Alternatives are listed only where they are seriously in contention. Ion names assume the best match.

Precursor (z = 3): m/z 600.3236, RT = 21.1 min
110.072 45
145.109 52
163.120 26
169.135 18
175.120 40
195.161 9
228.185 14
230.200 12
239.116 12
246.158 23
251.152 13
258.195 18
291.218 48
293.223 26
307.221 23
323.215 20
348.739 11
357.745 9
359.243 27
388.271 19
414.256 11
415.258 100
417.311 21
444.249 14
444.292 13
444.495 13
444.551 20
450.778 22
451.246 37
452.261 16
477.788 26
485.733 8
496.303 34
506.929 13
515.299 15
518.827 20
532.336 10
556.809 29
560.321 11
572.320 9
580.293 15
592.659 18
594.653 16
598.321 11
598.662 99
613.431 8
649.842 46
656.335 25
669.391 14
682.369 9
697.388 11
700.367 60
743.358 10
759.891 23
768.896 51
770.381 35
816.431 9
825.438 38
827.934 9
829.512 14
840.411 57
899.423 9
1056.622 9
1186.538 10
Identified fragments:
m/z 175.120: y1 +R
m/z 246.158: y2 +A
m/z 359.243: y3 +L
m/z 496.303: y4 +H
m/z 656.335: y5 +C[Carbamidomethyl]
m/z 770.381: y6 +N
m/z 899.423: y7 +E
m/z 485.733: y8^2+ +A
m/z 1186.538: y10 +TD
m/z 417.311: b1 +[iTRAQ4plex]-K[iTRAQ4plex]
m/z 613.431: b3 +PV
m/z 307.221: b3^2+
m/z 357.745: b4^2+ +T
m/z 829.512: b5 +D
m/z 415.258: b5^2+
m/z 450.778: b6^2+ +A
m/z 515.299: b7^2+ +E
m/z 572.320: b8^2+ +N
m/z 348.739: b4-18^2+
m/z 768.896: b11-17^2+
m/z 594.653: prec-17^3+
m/z 110.072: imm. H
m/z 145.109: cleaved tag
Rank 1: [iTRAQ4plex]-K[iTRAQ4plex]PVTDAENC[Carbamidomethyl]HLAR
Estimated probability: 99%
Modified residues: an iTRAQ 4-plex tag on the N-terminus, an iTRAQ 4-plex tag on K1 and carbamidomethylation on C9
Chemical formula: C70[13C]6H127N23[15N]2O23S
Monoisotopic mass: 1797.9399 Da
Precursor mass error: +5.0 ppm
Intensity explained: 40%
Cleavages seen: 11 of 12
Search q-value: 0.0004
Measured neutral mass: 1797.949 Da
Order taken from the database: P2-V3

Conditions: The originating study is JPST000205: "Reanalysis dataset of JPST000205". Species sampled: Homo sapiens. Sample conditions: strain: HCT116; material: cells; health: colorectal cancer; itraq mix: metastatic clone (116, 117) vs non-metastatic parent clone (114, 115). Proteins were digested with trypsin. Source instrument: LTQ Orbitrap Velos.